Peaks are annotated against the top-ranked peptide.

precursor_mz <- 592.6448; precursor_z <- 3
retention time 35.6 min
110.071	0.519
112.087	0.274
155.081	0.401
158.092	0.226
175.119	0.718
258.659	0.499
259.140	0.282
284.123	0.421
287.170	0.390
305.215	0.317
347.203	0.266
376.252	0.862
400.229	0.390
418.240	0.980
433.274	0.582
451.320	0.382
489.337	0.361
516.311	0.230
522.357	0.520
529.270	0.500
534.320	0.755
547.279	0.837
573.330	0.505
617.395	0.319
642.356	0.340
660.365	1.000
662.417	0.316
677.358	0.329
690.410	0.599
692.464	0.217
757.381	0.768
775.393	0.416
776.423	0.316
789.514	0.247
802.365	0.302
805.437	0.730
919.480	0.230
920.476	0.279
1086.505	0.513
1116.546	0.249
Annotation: 175.119 (y1 +R), 347.203 (y3 +AT), 418.240 (y4 +A), 547.279 (y5 +E), 660.365 (y6 +L), 775.393 (y7 +D), 1086.505 (y10 +DN(-nh3)V), 376.252 (b1 +(tmtpro)-A), 433.274 (b2 +G), 534.320 (b3 +T), 690.410 (b5 +GV), 805.437 (b6 +D), 1116.546 (b9 +N(-nh3)VD), 158.092 (y1-NH3), 259.140 (y2-NH3), 400.229 (y4-H2O), 529.270 (y5-H2O), 642.356 (y6-H2O), 757.381 (y7-H2O), 516.311 (b3-H2O), 573.330 (b4-H2O), 662.417 (a5), 112.087 (imm R-NH3), 305.215 (cleaved tag)
Candidate: (tmtpro)-AGTGVDN(-nh3)VDLEAATR
ID confidence: low
Neutral mass: 1774.913 Da

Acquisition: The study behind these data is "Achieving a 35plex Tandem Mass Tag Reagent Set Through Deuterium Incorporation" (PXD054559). Sample organism: Homo sapiens. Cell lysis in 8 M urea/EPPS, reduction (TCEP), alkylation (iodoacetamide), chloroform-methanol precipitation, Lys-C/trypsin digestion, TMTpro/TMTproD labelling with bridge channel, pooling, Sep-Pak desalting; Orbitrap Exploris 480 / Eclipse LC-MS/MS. Sample conditions: material: cells. The digestion used trypsin. Peptide fragmentation: HCD.